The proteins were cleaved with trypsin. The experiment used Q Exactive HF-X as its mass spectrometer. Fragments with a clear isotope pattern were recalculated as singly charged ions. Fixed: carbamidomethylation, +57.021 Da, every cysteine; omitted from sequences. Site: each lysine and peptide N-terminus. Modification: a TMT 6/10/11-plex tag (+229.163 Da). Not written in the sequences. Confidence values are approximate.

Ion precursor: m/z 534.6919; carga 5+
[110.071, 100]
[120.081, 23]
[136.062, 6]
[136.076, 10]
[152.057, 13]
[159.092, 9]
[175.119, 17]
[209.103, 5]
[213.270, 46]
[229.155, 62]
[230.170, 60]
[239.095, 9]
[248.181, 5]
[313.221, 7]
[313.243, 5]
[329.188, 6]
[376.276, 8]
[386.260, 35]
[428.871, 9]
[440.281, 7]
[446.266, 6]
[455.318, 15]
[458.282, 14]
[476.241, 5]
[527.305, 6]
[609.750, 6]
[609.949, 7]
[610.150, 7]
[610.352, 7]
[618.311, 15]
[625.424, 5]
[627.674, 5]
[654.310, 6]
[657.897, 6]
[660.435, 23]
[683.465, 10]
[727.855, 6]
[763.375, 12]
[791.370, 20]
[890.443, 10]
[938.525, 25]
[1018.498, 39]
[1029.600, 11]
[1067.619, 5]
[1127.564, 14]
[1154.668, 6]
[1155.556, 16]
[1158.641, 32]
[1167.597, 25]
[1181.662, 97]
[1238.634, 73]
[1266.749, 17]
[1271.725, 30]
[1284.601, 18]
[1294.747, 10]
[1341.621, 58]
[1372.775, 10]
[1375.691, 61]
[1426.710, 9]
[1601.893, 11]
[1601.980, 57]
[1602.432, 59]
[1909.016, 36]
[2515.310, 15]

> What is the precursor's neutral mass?
The value is 2668.423 Da, the product of (m/z − 1.00728) and 5.

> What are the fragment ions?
[(110.071, "H immonium"), (1181.662, "b8"), (1238.634, "y8"), (229.155, "b2++"), (1375.691, "y9"), (230.170, "tag ion"), (1167.597, "y7"), (938.525, "y5"), (660.435, "y3"), (175.119, "y1"), (1266.749, "a9"), (1294.747, "b9"), (136.076, "Y immonium"), (159.092, "W immonium"), (440.281, "b2-NH3"), (1067.619, "b7")]

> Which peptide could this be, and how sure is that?
RAPVIWDNIHANDYDQKR [secure, 99%]